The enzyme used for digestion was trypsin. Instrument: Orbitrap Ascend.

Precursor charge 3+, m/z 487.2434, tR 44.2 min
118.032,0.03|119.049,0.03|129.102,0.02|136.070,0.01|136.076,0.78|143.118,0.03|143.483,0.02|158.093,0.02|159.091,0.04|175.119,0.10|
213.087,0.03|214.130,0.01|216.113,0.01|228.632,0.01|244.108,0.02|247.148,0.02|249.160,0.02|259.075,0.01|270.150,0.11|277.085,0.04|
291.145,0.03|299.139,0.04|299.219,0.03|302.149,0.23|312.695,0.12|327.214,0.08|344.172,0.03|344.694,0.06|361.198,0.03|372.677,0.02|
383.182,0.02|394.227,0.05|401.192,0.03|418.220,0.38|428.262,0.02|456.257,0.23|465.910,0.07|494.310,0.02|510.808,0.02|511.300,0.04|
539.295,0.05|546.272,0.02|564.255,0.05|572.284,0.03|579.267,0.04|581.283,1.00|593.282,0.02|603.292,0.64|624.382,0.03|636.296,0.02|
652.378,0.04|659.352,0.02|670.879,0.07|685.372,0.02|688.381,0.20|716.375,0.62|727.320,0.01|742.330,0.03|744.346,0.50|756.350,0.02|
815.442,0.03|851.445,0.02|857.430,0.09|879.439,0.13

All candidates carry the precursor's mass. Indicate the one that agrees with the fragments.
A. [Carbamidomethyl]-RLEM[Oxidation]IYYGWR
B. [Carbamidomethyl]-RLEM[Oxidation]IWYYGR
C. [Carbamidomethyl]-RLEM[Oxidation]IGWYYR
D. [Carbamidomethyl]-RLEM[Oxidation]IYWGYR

A, [Carbamidomethyl]-RLEM[Oxidation]IYYGWR.

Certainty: probable, 85%
Identified fragments:
136.08	imm. Y
158.09	y1-NH3
159.09	imm. W
175.12	y1
214.13	b1
216.11	int GW-CO
228.63	b3(2+)
244.11	int GW
259.08	int EM[Oxidation]-H2O
277.09	int EM[Oxidation]
291.15	y4(2+)
299.22	a2
302.15	b4(2+)
327.21	b2
344.17	y2-NH3
361.20	y2
372.68	y5(2+)
401.19	y3-NH3
418.22	y3
428.26	a3
456.26	b3
465.91	precursor-CH4SO(3+)
539.30	b4-CH4SO
564.26	y4-NH3
581.28	y4
603.29	b4
652.38	b5-CH4SO
688.38	a5
716.38	b5
727.32	y5-NH3
744.35	y5
815.44	b6-CH4SO
851.45	a6
857.43	y6
879.44	b6